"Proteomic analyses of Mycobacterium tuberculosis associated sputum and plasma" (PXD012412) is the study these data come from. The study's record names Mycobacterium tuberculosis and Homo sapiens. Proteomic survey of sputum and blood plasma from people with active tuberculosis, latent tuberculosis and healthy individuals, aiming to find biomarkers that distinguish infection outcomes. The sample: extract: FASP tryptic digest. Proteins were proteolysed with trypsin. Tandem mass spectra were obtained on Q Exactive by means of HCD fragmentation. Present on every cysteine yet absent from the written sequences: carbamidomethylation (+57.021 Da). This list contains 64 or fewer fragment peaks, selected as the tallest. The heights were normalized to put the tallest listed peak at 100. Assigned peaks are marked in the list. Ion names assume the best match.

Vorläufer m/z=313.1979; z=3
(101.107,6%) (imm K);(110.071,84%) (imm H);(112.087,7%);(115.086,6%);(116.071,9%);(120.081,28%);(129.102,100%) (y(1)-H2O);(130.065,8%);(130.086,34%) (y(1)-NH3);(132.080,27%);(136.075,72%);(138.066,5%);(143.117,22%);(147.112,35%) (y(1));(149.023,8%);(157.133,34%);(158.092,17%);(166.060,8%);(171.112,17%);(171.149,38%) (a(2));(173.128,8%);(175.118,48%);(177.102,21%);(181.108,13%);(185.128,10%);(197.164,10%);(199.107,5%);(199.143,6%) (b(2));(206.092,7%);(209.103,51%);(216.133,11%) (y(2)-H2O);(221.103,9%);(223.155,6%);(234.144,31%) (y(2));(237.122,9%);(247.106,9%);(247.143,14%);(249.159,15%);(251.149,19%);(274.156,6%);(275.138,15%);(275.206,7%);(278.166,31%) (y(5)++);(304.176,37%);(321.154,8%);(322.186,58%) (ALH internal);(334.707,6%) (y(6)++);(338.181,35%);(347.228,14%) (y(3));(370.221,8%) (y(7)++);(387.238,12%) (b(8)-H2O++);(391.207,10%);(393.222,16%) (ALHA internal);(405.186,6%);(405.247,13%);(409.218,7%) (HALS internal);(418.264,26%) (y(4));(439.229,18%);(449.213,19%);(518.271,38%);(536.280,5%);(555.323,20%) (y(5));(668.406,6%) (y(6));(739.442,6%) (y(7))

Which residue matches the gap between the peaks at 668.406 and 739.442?
The observed gap, 71.036, agrees with the residue mass of alanine (A), 71.037.

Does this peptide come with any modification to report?
Modifications to report: none.

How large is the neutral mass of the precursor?
First m/z − 1.00728, then × 3: 936.572 Da.

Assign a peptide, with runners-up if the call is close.
VVALHALSK, 0.99

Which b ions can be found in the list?
b2.

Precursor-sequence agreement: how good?
Theory gives m/z 313.1992; the error is then -4.0 ppm.

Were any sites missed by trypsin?
No, none.

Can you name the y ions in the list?
y1, y2, y3, y4, y5, y6 and y7.